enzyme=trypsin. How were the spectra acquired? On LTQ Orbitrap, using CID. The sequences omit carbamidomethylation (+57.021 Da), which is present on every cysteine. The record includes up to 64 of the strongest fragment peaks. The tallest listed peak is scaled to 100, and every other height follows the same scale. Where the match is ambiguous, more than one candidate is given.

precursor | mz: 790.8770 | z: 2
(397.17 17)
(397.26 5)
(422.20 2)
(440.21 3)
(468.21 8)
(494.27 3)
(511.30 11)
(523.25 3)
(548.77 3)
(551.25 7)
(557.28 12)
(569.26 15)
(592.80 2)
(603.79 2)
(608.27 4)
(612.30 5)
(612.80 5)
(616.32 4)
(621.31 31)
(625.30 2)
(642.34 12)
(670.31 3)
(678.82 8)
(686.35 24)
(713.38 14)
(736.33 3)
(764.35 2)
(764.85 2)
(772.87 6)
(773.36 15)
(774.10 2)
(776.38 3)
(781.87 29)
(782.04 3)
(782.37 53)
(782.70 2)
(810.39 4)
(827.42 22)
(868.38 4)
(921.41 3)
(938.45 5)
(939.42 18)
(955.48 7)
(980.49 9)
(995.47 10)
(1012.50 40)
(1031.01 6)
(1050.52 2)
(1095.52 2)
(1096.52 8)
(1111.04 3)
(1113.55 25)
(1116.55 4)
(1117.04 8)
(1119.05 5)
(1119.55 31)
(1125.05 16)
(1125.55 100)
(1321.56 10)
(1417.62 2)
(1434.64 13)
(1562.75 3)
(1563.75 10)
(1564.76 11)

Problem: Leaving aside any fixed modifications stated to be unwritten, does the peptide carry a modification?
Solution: Yes; cyclisation to pyroglutamate on the N-terminus.

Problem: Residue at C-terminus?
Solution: Residue: lysine (K).

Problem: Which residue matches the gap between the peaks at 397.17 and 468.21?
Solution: Taking the difference yields 71.04, in agreement with alanine (A), residue mass 71.04.

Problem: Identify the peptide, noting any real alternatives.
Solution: [Gln->pyro-Glu]-QIDGATGQNAMNHIK
Estimated probability: 99%
Other candidates: none

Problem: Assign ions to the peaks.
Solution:
* 397.17 = b(4)+
* 397.26 = y(3)+
* 440.21 = a(5)+
* 468.21 = b(5)+
* 494.27 = y(4)-NH3+
* 511.30 = y(4)+
* 548.77 = y(10)-NH3++
* 551.25 = b(6)-H2O+
* 557.28 = y(10)++
* 569.26 = b(6)+
* 592.80 = y(11)++
* 608.27 = b(7)-H2O+
* 612.30 = y(12)-H2O++
* 612.80 = y(12)-NH3++
* 621.31 = y(12)++
* 642.34 = y(5)+
* 670.31 = y(13)-NH3++
* 678.82 = y(13)++
* 713.38 = y(6)+
* 736.33 = b(8)-H2O+
* 781.87 = parent-H2O++
* 782.37 = parent-NH3++
* 810.39 = y(7)-NH3+
* 827.42 = y(7)+
* 868.38 = b(9)+
* 921.41 = b(10)-H2O+
* 938.45 = y(8)-NH3+
* 939.42 = b(10)+
* 955.48 = y(8)+
* 995.47 = y(9)-NH3+
* 1012.50 = y(9)+
* 1096.52 = y(10)-NH3+
* 1113.55 = y(10)+
* 1321.56 = b(13)+
* 1417.62 = b(14)-NH3+
* 1434.64 = b(14)+